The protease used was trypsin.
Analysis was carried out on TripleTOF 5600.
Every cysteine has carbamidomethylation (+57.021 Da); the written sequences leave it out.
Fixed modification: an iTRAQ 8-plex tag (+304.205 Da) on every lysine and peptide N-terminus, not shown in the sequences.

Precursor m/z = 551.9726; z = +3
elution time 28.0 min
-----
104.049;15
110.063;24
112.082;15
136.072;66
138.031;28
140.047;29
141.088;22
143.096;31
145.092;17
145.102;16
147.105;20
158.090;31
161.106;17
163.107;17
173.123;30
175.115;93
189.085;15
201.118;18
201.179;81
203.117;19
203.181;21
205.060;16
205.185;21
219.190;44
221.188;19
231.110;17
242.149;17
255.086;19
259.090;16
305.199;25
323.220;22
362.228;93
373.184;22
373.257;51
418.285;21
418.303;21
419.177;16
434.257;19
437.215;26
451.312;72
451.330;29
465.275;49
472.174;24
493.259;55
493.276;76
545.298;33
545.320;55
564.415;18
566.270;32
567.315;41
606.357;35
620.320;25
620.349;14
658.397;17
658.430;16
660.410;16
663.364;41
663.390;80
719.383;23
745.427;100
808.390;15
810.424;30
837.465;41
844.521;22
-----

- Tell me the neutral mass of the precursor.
  Using (m/z − 1.00728) × 3, the mass is 1652.896 Da.

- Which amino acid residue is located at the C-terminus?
  Arginine, i.e. R.

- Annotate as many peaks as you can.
  y3 +VVR at 373.257, y5 +GD at 545.298, y6 +I at 658.397, y7 +S at 745.427, b1 +G at 362.228, b2 +M at 493.276, b3 +I at 606.357, b4 +G at 663.390, b5 +M(+15.99) at 810.424, y1-NH3 at 158.090, a2 at 465.275

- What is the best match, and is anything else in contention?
  GMIGM(+15.99)VSIGDVVR (confidence 99%)

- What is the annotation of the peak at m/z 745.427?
  m/z: 745.427 | Ion: y7 | Description: the last 7 residues (SIGDVVR), charge 1+

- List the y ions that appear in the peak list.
  y3, y5, y6 and y7.

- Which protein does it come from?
  CBS domain-containing protein (Ahy_B01g051553, A0A445AM64), residues 202 to 214 (not unique: other genes encoding it, 2).

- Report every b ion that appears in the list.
  b1, b2, b3, b4 and b5.